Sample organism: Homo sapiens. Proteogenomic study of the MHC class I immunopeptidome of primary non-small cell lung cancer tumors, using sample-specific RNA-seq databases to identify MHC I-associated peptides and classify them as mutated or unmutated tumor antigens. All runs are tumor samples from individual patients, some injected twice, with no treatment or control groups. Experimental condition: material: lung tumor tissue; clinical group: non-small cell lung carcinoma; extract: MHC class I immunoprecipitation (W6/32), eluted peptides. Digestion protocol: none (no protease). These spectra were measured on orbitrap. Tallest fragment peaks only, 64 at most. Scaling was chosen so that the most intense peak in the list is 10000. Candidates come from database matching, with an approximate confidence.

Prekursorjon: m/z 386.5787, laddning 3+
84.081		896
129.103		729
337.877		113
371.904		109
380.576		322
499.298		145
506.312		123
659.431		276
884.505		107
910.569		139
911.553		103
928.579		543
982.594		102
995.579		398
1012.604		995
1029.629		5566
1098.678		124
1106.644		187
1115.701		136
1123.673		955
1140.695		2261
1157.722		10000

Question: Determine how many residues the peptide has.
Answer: 9 residues.

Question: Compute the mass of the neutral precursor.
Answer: 1156.714 Da, which is the difference m/z − 1.00728 multiplied by 3.

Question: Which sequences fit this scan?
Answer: KVRDRVRTK (very high, 99%)

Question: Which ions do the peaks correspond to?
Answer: imm. K-NH3 = 84.081, y(1)-H2O = 129.103, p-H2O^3 = 380.576, b(4) = 499.298, b(8)^2 = 506.312, y(5) = 659.431, b(7) = 910.569, y(8)-NH3 = 1012.604, y(8) = 1029.629, p = 1157.722

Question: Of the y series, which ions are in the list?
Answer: y5 and y8.